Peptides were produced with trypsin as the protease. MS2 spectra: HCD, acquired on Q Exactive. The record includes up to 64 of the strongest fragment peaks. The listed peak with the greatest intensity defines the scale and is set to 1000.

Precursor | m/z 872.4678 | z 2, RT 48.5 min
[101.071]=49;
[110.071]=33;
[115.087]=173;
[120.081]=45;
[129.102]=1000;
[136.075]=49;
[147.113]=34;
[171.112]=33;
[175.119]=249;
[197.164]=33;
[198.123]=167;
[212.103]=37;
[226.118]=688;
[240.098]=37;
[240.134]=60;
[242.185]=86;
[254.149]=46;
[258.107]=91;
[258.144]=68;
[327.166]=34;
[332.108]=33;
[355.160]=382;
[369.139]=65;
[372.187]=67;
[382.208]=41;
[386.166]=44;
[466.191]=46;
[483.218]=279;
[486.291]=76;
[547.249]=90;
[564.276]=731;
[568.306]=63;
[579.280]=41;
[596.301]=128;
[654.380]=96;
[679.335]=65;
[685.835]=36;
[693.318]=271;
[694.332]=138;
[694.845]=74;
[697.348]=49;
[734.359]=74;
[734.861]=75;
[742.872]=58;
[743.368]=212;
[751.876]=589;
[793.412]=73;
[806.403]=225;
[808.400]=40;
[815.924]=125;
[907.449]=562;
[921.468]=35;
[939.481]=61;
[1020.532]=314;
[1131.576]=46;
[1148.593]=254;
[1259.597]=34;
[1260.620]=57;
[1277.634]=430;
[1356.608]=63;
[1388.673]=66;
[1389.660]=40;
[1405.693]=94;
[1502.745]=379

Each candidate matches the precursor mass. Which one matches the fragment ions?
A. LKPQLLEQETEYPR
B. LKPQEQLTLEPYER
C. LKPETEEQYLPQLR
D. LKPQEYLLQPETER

Answer: B
Matched b and y ions by option: 8 for A, 13 for B, 6 for C and 8 for D.

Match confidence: 0.99
Assigned peaks: imm Q at 101.071 | imm Y at 136.075 | y1 at 175.119 | PQ-CO internal at 198.123 | PQ internal at 226.118 | QE-H2O internal at 240.098 | b2 at 242.185 | QE internal at 258.107 | PQE internal at 355.160 | QEQ internal at 386.166 | PQEQ internal at 483.218 | y4-NH3 at 547.249 | y4 at 564.276 | PQEQL internal at 596.301 | y5 at 693.318 | PQEQLT internal at 697.348 | y12-H2O 2+ at 742.872 | y12-NH3 2+ at 743.368 | y12 2+ at 751.876 | y6 at 806.403 | y13 2+ at 815.924 | y7 at 907.449 | y8 at 1020.532 | y9 at 1148.593 | y10 at 1277.634 | y11-NH3 at 1388.673 | y11 at 1405.693 | y12 at 1502.745